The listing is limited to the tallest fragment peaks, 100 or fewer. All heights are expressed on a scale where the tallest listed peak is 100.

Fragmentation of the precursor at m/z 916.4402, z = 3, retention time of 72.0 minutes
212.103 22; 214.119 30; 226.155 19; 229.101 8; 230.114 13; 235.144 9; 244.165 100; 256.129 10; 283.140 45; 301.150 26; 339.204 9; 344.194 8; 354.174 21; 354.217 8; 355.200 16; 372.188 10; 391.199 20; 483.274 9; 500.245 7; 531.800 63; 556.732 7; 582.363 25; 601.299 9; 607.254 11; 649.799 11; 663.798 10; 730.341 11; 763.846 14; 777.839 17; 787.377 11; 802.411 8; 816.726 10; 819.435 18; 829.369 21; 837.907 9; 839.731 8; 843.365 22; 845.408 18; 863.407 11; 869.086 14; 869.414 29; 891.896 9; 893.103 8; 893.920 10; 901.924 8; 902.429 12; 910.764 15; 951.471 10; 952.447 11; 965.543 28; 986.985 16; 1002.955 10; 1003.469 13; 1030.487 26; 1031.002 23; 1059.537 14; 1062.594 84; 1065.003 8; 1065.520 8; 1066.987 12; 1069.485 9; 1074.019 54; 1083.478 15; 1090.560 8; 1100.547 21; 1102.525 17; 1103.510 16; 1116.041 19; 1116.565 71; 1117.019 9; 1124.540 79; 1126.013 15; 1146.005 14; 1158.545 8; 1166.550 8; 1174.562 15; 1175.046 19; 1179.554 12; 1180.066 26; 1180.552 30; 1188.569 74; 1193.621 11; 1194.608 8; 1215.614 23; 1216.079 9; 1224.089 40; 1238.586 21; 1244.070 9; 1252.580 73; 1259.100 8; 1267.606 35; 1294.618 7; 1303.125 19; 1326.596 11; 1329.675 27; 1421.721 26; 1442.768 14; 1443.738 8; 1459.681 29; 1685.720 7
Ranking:
#1 AAASAQTSSAVETLPMMPPQSAPIQPK with a calcium ion in place of two protons (+37.947 Da); the site is not settled [0.90]
Source protein: Treacle protein (Tcof1, O08784) | Protein positions: 937-963 | Organism: Mus musculus | Neutral mass: 2746.299 Da
Fragment ions:
- y2, 244.165
- y5, 582.363
- y9, 965.543
- y9^2, 483.274
- y10, 1062.594
- y10^2, 531.800
- y11, 1193.621
- y13, 1421.721
- y16^2, 901.924
- y17^2, 951.471
- y18^2, 986.985
- y19^2, 1030.487
- y20^2, 1074.019
- y21^2, 1124.540
- y22^2, 1188.569
- y23^2, 1224.089
- y24^2, 1267.606
- y24^3, 845.408
- y25^2, 1303.125
- y25^3, 869.086
- b3, 214.119
- b4, 301.150
- b5, 372.188
- b6, 500.245
- b7, 601.299
- b14, 1326.596
- b17, 1685.720
- y2-H2O, 226.155
- y3-H2O, 354.217
- y3-NH3, 355.200
- y20-H2O^2, 1065.003
- y20-NH3^2, 1065.520
- y21-NH3^2, 1116.041
- y22-H2O^2, 1179.554
- y22-NH3^2, 1180.066
- y24-NH3^2, 1259.100
- y25-NH3^2, 1294.618
- b4-H2O, 283.140
- b5-H2O, 354.174
- b10-NH3, 829.369
- a5, 344.194
- prec-NH3^3, 910.764
- int(QT-H2O), 212.103
- int(PM), 229.101
- int(QT), 230.114
- int(SAP), 256.129
- int(PIQ), 339.204
- y25^3 13C, 869.414
- y16^2 13C, 902.429

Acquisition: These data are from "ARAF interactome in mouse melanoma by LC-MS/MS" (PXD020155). Sample: Mus musculus. Conditions of this sample: strain: NRAS-mutated mouse melanoma cells; material: cultured melanoma cells; medium: HAM F-12 with 10% fetal bovine serum; extract: anti-ARAF immunoprecipitation, on-bead tryptic digest. Protein digestion was performed with trypsin. Spectra were acquired by HCD fragmentation; the instrument was Q Exactive HF-X.